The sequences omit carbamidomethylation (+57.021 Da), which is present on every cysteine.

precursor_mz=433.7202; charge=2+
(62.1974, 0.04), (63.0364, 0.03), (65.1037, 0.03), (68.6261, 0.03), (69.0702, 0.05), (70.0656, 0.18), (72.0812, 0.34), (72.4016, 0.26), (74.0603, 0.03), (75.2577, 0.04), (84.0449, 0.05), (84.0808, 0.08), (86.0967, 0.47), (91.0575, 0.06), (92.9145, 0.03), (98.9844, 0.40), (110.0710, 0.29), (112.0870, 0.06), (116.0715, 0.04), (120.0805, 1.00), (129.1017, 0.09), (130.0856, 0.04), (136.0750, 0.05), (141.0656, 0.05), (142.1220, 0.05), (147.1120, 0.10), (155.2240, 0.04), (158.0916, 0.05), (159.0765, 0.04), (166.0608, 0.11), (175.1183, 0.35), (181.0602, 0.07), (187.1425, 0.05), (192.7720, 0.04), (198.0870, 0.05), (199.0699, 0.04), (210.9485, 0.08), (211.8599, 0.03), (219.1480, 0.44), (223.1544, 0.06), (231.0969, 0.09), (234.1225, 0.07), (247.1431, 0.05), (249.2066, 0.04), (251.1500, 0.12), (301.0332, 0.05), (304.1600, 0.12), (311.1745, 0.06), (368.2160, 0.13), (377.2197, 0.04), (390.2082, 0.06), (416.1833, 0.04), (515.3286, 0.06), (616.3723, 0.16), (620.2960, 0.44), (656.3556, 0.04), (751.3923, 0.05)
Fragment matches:
72.0812 → immonium V
74.0603 → immonium T
84.0449 → immonium E-H2O
112.0870 → immonium R-NH3
120.0805 → immonium F
158.0916 → y1-NH3+
175.1183 → y1+
219.1480 → a2+
247.1431 → b2+
390.2082 → y3+
620.2960 → y5+
Sequences that fit:
1) FVTENTR (55%)
Precursor neutral mass: 865.426 Da

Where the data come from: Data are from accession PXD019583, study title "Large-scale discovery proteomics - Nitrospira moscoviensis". The sample was sourced from Nitrospira moscoviensis. Sample details: run type: fraction series; strain: M-1; genome: NZ_CP011801.1; material: cells; medium: NOB mineral salts medium with nitrite; setting: membrane bioreactor, steady state; extract: soluble protein fraction, high pH reversed-phase fractionated; fraction: high pH fraction 8. Protein cleavage by trypsin. The instrument in this experiment was Q Exactive.